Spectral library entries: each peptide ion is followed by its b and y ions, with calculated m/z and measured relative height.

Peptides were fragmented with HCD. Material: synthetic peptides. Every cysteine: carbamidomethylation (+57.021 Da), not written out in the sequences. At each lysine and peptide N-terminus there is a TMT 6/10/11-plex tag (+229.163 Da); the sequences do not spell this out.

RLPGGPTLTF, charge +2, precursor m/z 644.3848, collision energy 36
166.086 420 y1
267.134 380 y2
355.729 120 b5^2+
386.271 260 b1
404.256 180 b6^2+
454.779 999 b7^2+
499.355 100 b2
511.321 719 b8^2+
561.845 569 b9^2+
710.451 180 b5
789.414 60 y8
908.552 529 b7
1021.636 210 b8

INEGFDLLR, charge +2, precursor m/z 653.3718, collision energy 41
175.119 879 y1
288.203 100 y2
343.254 270 b1
401.287 779 y3
457.297 170 b2
516.314 60 y4
586.340 160 b3
643.361 300 b4
663.382 20 y5
720.404 220 y6
790.430 90 b5
849.446 50 y7
905.457 999 b6
963.489 210 y8
1018.541 130 b7

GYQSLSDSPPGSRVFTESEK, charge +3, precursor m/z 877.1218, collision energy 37
287.192 150 b1
376.276 275 y1
450.255 175 b2
505.318 50 y2
578.314 225 b3
592.350 175 y3
665.346 175 b4
721.393 75 y4
733.396 25 y11^2+
778.430 125 b5
781.394 50 b13^2+
781.922 225 y12^2+
822.441 100 y5
825.438 999 y13^2+
865.462 100 b6
926.468 50 y15^2+
969.509 100 y6
980.489 674 b7
983.010 25 y16^2+
1019.508 25 b17^2+
1026.526 50 y17^2+
1067.521 175 b8
1068.578 125 y7
1090.555 25 y18^2+
1127.545 25 b19^2+

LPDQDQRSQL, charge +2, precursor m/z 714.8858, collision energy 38
343.254 999 b1
347.193 10 y3
440.307 20 b2
503.294 30 y4
541.793 100 b7^2+
543.762 40 y9^2+
555.334 360 b3
585.309 30 b8^2+
631.352 919 y5
649.339 50 b9^2+
683.393 80 b4
746.379 30 y6
798.419 460 b5
874.438 310 y7
926.478 50 b6
989.465 40 y8
1086.517 669 y9

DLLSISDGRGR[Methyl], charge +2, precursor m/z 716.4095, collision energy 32
189.135 569 y1
246.156 150 y2
345.197 599 b1
402.257 30 y3
458.281 260 b2
459.279 859 y4
487.773 30 y9^2+
544.315 999 y10^2+
571.365 310 b3
574.306 40 y5
593.835 80 b9^2+
622.346 360 b10^2+
658.397 260 b4
661.338 60 y6
771.481 110 b5
858.513 60 b6
861.454 70 y8
973.540 599 b7
974.538 240 y9
1087.622 60 y10
1243.684 80 b10

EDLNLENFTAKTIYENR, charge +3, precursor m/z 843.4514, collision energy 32
175.119 370 y1
289.162 649 y2
359.213 270 b1
418.204 90 y3
474.240 999 b2
576.832 60 y7^2+
581.268 200 y4
587.324 290 b3
612.351 90 y8^2+
662.875 80 y9^2+
694.352 140 y5
701.367 919 b4
736.409 90 y10^2+
793.430 130 y11^2+
795.400 240 y6
814.451 380 b5
857.952 60 y12^2+
867.477 140 b11^2+
914.494 50 y13^2+
918.001 140 b12^2+
943.493 370 b6
971.515 70 y14^2+
974.543 90 b13^2+
1028.057 160 y15^2+
1056.075 50 b14^2+
1057.536 260 b7
1085.571 70 y16^2+
1120.596 90 b15^2+
1152.657 110 y7
1177.618 230 b16^2+
1204.605 90 b8
1223.695 130 y8
1305.652 60 b9
1324.742 150 y9
1376.690 60 b10
1471.811 70 y10
1585.854 90 y11
1714.896 70 y12
1827.980 20 y13